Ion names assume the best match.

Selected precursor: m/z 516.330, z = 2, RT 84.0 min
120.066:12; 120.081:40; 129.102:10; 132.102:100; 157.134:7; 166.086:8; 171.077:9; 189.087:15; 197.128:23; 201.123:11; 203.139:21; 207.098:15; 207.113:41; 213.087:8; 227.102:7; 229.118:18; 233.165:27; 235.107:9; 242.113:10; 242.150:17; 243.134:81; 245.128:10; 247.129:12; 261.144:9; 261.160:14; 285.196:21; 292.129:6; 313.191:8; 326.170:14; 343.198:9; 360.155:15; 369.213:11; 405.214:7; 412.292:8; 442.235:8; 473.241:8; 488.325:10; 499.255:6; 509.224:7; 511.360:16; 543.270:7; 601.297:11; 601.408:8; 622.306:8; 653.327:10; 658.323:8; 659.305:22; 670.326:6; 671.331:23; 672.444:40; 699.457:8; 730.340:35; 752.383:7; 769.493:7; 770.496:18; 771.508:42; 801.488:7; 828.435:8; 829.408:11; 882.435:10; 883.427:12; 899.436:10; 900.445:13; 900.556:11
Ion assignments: 132.102 y1, 243.134 y2-H2O, 771.508 b7, 120.081 imm F, 672.444 b6, 233.165 a2, 261.160 b2, 900.556 b8, 488.325 b4, 261.144 y2, 412.292 KVLA internal, 601.408 b5
ID: FLKVLAVEL
Posterior probability: 99%
Alternatives: nothing close
Molecular formula: C51H86N10O12
Monoisotopic mass: 1030.6427 Da
Bond coverage: 6 of 8
Observed mass: 1030.645 Da
Stretches of unproven order: F1-L2, K3-V4

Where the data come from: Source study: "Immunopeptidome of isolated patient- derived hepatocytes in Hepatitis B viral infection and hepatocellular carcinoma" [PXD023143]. The sample was sourced from Homo sapiens. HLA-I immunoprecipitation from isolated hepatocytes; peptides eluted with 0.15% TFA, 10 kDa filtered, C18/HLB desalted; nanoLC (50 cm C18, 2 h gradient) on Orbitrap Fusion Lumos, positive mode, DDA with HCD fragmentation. The sample: extract: HLA-I bound peptides (immunoprecipitation). Digestion enzyme: none used. Acquired on Orbitrap Fusion Lumos with HCD.